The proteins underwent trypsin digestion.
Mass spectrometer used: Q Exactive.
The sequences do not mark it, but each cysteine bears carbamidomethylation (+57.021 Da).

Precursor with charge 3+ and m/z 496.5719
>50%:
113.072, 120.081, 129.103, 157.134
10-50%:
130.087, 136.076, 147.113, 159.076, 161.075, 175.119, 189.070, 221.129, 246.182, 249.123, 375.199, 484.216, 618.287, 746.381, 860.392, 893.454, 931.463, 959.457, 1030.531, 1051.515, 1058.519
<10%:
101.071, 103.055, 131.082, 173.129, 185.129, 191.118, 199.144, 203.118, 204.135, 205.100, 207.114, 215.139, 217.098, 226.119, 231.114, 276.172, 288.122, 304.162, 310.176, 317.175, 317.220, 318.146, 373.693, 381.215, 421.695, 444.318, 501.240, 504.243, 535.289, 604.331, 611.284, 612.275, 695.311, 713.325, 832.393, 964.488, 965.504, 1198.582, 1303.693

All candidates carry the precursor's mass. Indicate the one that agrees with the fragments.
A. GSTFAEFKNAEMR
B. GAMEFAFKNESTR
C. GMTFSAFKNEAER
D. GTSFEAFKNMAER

C, which is GMTFSAFKNEAER.

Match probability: 99%
Matched peaks: {"175.119": "y(1)", "304.162": "y(2)", "375.199": "y(3)", "504.243": "y(4)", "618.287": "y(5)", "746.381": "y(6)", "373.693": "y(6)(2+)", "893.454": "y(7)", "964.488": "y(8)", "1051.515": "y(9)", "1198.582": "y(10)", "189.070": "b(2)", "484.216": "b(9)-NH3(2+)", "161.075": "a(2)", "120.081": "Imm-F"}